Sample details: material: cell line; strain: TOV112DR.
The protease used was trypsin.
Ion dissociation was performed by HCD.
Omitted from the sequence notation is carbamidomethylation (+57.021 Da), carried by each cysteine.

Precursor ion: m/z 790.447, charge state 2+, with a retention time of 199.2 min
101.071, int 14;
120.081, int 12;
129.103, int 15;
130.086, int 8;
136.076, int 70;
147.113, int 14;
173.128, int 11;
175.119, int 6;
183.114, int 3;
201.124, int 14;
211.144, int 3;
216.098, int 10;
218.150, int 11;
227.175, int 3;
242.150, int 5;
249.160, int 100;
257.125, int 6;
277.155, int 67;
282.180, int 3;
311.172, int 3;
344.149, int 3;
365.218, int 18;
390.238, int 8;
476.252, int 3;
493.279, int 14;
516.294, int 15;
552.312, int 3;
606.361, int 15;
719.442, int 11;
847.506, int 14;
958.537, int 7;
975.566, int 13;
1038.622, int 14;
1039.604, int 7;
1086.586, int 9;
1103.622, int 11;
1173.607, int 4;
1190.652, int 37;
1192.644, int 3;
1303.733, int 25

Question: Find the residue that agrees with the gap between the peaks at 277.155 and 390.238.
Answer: Gap 113.083: leucine or isoleucine (L/I), residue mass 113.084.

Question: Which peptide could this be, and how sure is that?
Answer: YILSQQQLLQFAK
Conf.: 0.99
Next best: none

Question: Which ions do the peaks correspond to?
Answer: 249.160 -> a2+, 136.076 -> Y immonium, 277.155 -> b2+, 1190.652 -> y10+, 1303.733 -> y11+, 365.218 -> y3+, 129.103 -> y1-H2O+, 606.361 -> y5+, 101.071 -> Q immonium, 201.124 -> y2-NH3+, 147.113 -> y1+, 493.279 -> y4+, 847.506 -> y7+, 975.566 -> y8+, 120.081 -> F immonium, 719.442 -> y6+, 1103.622 -> y9+, 218.150 -> y2+, 216.098 -> int. SQ, 1086.586 -> y9-NH3+, 130.086 -> y1-NH3+, 390.238 -> b3+, 958.537 -> y8-NH3+, 257.125 -> int. QQ, 242.150 -> int. QL, 476.252 -> y4-NH3+, 227.175 -> int. IL, 552.312 -> y9++

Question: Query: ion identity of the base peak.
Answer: At m/z 249.160: a2+, corresponding to the first 2 residues (YI), charge 1+, minus CO.

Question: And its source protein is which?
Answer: Sacsin (SACS, Q9NZJ4), residues 3593 to 3605.

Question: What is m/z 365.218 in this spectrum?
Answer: m/z: 365.218 | Ion: y3+ | Description: the last 3 residues (FAK), charge 1+